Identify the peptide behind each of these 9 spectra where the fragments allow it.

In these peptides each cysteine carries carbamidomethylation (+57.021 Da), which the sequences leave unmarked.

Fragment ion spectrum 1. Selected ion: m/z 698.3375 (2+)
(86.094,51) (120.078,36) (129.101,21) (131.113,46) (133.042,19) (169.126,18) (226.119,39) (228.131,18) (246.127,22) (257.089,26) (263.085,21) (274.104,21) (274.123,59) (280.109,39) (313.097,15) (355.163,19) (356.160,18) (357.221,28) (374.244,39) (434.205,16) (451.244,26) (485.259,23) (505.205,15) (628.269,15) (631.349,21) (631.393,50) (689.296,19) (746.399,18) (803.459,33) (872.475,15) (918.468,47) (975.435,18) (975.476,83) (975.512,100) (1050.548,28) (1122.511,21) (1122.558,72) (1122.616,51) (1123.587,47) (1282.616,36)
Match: ICFGDGDGTVNLK, 90%
Fragment matches: 86.094 is L/I immonium; 120.078 is F immonium; 246.127 is a2; 274.104 is internal-DGT; 274.123 is b2; 357.221 is y3-NH3; 374.244 is y3; 631.393 is y6; 746.399 is y7; 918.468 is y9; 975.476 is y10; 1122.558 is y11

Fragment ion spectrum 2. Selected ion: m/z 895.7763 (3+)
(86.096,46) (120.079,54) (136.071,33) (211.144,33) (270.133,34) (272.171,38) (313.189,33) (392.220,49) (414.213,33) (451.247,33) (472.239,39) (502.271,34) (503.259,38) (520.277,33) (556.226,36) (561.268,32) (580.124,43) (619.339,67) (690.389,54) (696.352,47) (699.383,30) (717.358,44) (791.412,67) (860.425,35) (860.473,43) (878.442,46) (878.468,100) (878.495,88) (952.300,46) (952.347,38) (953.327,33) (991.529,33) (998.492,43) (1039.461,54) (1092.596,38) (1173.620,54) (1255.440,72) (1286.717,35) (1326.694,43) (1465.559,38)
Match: ENENSSPVAGAFGVFSTISTAVQSTGK, 90%
Fragment matches: 86.096 is L/I immonium; 120.079 is F immonium; 392.220 is y4; 502.271 is y5-H2O; 503.259 is y5-NH3; 520.277 is y5; 619.339 is y6; 690.389 is y7; 791.412 is y8; 878.468 is y9; 991.529 is y10; 1092.596 is y11; 1326.694 is y13

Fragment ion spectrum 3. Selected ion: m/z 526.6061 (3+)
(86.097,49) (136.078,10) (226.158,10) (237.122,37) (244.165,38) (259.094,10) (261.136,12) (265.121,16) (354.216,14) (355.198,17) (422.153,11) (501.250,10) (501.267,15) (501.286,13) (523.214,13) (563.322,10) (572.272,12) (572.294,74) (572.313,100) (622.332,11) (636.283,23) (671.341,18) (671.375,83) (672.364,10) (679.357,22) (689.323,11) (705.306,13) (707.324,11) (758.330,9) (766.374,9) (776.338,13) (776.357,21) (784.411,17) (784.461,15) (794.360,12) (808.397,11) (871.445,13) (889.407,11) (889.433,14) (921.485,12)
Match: TYEEIASLVAEQPK, 99%
Fragment matches: 86.097 is L/I immonium; 136.078 is Y immonium; 237.122 is a2; 244.165 is y2; 259.094 is internal-EE; 265.121 is b2; 354.216 is y3-H2O; 355.198 is y3-NH3; 501.267 is y4; 523.214 is b4; 572.313 is y5; 636.283 is b5; 671.375 is y6; 689.323 is b6-H2O; 707.324 is b6; 776.338 is b7-H2O; 784.461 is y7; 794.360 is b7; 889.433 is b8-H2O

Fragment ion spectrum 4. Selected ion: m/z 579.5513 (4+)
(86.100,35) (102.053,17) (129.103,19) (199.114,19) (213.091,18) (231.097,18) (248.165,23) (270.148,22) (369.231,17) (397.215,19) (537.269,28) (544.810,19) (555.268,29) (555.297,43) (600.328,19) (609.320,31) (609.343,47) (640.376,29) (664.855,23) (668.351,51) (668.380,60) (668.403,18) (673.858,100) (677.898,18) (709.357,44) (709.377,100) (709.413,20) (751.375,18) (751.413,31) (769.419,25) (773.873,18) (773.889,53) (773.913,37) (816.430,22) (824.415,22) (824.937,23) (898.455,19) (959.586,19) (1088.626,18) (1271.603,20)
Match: TPAVEGLTEAEEEELRAELTK, 90%
Fragment matches: 86.100 is L/I immonium; 129.103 is y1-H2O; 248.165 is y2; 270.148 is b3; 537.269 is b6-H2O; 544.810 is y9++; 555.268 is b6; 600.328 is y10-H2O++; 609.320 is y10++; 640.376 is a7; 664.855 is y11-H2O++; 668.351 is b7; 673.858 is y11++; 709.357 is y12++; 751.413 is b8-H2O; 769.419 is b8; 773.889 is y13++; 824.415 is y14++; 898.455 is b9

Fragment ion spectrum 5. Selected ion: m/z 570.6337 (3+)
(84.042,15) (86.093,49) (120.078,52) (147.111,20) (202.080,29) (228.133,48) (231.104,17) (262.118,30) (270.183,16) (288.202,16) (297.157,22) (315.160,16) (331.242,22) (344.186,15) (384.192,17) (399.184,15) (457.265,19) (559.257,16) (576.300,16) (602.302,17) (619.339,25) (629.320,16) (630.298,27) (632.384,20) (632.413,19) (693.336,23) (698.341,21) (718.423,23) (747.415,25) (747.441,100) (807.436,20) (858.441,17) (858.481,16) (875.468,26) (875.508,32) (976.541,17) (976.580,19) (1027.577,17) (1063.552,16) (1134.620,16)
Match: NSLGGFASTQDTTVALK, 90%
Fragment matches: 84.042 is Q-NH3 immonium; 86.093 is L/I immonium; 120.078 is F immonium; 147.111 is y1; 202.080 is b2; 228.133 is internal-LGG; 262.118 is internal-GGF; 297.157 is b3-H2O; 315.160 is b3; 559.257 is b6-NH3; 630.298 is b7-NH3; 632.384 is y6; 698.341 is y14++; 747.415 is y7; 858.441 is y8-NH3; 875.468 is y8; 976.541 is y9; 1063.552 is y10; 1134.620 is y11

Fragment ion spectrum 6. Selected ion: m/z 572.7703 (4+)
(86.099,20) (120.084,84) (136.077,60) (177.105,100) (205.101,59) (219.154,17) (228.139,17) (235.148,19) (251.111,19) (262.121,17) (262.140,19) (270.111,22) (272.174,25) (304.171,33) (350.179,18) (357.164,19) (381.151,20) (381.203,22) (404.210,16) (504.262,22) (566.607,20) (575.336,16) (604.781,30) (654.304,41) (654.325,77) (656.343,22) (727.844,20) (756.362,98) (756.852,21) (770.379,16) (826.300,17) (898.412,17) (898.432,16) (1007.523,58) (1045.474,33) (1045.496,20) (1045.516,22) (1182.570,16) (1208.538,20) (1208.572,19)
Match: DGSCGVSYVVQEPGDYEVSIK, 60%
Fragment matches: 86.099 is L/I immonium; 136.077 is Y immonium; 504.262 is y9++; 575.336 is y5; 826.300 is b8; 1007.523 is y9

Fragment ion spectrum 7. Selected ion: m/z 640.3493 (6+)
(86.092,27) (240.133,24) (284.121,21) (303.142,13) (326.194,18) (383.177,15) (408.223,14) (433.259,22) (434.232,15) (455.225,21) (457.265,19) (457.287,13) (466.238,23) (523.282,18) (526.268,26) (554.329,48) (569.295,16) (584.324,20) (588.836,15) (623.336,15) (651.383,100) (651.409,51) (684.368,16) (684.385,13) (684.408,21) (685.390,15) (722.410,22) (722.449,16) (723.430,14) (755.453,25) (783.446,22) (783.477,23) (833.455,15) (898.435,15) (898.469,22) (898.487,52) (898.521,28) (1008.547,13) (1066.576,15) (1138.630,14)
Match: YRLPPGVDPAAVTSALSPEGVLSIQAAPASAQAPPPAAAK, 90%
Fragment matches: 240.133 is internal-PAA; 284.121 is internal-DPA; 303.142 is b2-NH3; 326.194 is y7++; 408.223 is internal-PPAAA; 433.259 is b3; 455.225 is internal-PASAQ; 554.329 is y6; 569.295 is b11++; 651.383 is y7; 684.385 is b6; 722.410 is y8; 755.453 is a7; 783.446 is b7; 833.455 is y9-NH3; 898.487 is b8; 1008.547 is y11; 1066.576 is b10

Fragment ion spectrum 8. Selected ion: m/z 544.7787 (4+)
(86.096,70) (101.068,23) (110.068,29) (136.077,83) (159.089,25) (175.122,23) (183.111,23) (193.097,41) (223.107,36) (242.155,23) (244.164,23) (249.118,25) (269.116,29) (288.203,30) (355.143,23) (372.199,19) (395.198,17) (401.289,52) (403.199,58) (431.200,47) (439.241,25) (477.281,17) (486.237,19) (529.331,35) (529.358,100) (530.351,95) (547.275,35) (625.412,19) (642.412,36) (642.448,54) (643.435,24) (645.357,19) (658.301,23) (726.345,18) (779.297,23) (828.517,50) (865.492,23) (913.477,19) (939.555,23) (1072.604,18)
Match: RLASPSEETWITCDNKIR, 90%
Fragment matches: 86.096 is L/I immonium; 175.122 is y1; 288.203 is y2; 403.199 is y6++; 486.237 is b9++; 530.351 is y4; 645.357 is y5

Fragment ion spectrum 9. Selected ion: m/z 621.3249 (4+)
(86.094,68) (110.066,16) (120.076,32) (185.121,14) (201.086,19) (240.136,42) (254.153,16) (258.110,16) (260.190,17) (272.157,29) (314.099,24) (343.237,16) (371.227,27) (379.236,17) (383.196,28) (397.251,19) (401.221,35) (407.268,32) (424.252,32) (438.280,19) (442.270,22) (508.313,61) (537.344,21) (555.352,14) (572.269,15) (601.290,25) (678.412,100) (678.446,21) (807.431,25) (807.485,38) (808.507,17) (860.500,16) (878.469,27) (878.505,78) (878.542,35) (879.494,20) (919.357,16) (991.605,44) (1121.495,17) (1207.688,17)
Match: GTVLALTENNFDDTIAEGITFIK, 90%
Fragment matches: 86.094 is L/I immonium; 201.086 is internal-AE; 240.136 is b3-H2O; 258.110 is internal-AEG; 343.237 is a4; 371.227 is b4; 407.268 is y3; 424.252 is b5-H2O; 442.270 is b5; 508.313 is y4; 537.344 is b6-H2O; 555.352 is b6; 678.412 is y6; 860.500 is y8-H2O; 878.505 is y8

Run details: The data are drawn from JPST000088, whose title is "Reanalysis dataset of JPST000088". The origin of the sample is Homo sapiens. Raw data were re-searched with three search engines and a combined score under target-decoy FDR control. Runs are repeated analyses of the same fibroblast line, with no experimental groups. Protease: trypsin. The experiment used TripleTOF 5600 as its mass spectrometer.